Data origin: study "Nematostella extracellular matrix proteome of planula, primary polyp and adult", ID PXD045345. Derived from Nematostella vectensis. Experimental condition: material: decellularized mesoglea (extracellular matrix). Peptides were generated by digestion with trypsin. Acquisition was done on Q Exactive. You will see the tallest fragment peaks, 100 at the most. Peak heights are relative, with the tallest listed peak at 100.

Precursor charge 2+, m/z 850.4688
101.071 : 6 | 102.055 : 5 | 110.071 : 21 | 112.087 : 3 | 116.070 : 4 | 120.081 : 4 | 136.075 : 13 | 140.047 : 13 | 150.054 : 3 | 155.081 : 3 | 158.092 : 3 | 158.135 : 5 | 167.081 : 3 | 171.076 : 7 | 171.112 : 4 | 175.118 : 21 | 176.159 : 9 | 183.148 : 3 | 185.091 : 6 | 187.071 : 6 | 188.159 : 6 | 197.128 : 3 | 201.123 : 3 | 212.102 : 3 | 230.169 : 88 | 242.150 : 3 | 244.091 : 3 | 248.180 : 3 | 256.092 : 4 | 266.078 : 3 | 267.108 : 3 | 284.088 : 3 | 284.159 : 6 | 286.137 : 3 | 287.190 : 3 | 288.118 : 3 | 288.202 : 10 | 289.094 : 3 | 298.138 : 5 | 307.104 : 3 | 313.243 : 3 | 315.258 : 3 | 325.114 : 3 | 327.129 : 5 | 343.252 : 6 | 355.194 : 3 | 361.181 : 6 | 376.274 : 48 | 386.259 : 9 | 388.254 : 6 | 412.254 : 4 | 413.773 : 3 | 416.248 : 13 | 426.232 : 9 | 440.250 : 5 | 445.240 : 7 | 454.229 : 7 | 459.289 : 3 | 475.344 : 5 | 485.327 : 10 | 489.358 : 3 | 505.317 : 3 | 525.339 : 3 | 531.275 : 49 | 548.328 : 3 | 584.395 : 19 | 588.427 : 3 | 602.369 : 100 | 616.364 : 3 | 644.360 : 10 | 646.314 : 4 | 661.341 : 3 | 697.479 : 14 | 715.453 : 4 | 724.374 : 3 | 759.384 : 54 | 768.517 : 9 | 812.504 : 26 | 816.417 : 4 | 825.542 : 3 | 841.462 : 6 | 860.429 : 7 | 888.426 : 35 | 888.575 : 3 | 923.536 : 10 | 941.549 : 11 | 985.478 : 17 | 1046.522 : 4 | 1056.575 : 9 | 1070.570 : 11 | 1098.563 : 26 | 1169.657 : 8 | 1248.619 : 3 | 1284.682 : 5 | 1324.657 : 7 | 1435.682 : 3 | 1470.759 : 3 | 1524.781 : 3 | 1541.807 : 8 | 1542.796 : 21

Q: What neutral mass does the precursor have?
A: The m/z less the proton mass (1.00728), all multiplied by 2, is 1698.923 Da.

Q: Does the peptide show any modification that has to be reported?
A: Yes - a TMT 6/10/11-plex tag on the N-terminus and a TMT 6/10/11-plex tag on K10.

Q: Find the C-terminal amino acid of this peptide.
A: That is lysine (K).

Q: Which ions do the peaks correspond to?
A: 376.274 (y1) | 505.317 (y2) | 602.369 (y3) | 715.453 (y4) | 812.504 (y5) | 941.549 (y6) | 1056.575 (y7) | 1169.657 (y8) | 1284.682 (y9) | 416.248 (b1) | 531.275 (b2) | 644.360 (b3) | 759.384 (b4) | 888.426 (b5) | 985.478 (b6) | 1098.563 (b7) | 1324.657 (b9) | 923.536 (y6-H2O) | 388.254 (a1) | 616.364 (a3) | 860.429 (a5) | 1070.570 (a7) | 841.462 (parent-H2O^2) | 102.055 (imm(E)) | 230.169 (intact tag)

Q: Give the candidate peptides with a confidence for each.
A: (tmt)-WDIDEPIPEK(tmt)
Conf.: 99%

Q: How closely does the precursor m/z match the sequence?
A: -0.2 ppm, based on a calculated m/z of 850.4690.